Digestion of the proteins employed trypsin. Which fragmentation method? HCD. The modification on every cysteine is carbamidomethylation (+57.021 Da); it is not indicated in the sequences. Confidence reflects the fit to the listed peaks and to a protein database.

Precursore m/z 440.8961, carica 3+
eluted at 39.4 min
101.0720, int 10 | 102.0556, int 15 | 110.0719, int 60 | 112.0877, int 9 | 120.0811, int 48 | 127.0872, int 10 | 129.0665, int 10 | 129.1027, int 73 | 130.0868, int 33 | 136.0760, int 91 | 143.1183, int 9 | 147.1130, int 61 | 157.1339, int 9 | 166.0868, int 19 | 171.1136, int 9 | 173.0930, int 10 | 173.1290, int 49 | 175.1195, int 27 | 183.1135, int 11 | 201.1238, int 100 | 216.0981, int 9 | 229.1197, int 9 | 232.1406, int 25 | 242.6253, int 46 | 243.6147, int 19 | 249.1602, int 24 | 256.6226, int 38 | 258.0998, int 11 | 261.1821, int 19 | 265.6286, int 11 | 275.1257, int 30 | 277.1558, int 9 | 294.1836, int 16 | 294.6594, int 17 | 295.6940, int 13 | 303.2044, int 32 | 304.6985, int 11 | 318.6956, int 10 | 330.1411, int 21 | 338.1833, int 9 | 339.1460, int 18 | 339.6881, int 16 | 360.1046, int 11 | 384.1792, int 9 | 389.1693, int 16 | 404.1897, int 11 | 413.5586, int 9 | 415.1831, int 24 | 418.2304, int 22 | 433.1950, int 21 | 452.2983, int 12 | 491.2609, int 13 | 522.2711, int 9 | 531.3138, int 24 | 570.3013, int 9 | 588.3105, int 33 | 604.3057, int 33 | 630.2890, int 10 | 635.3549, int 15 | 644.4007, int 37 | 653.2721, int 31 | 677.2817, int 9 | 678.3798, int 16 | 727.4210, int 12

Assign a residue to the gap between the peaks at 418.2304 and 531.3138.
The gap equals 113.0834 and corresponds to leucine or isoleucine (L/I), which has a residue mass of 113.0841.

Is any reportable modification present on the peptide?
Modified: yes (oxidation on M6).

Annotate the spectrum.
  147.11 y1 +K
  303.20 y3 +GV
  418.23 y4 +D
  531.31 y5 +L
  644.40 y6 +L
  275.13 b2 +HH
  433.20 b4 +GT
  265.63 b5++ +P
  677.28 b6 +M[+15.9949]
  339.15 b6++
  129.10 y1-H2O
  130.09 y1-NH3
  415.18 b4-H2O
  256.62 b5-H2O++
  330.14 b6-H2O++
  110.07 H immonium

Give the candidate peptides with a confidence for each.
HHGTPM[+15.9949]LLDGVK
Assignment confidence: 0.99

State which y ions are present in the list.
y1, y3, y4, y5 and y6.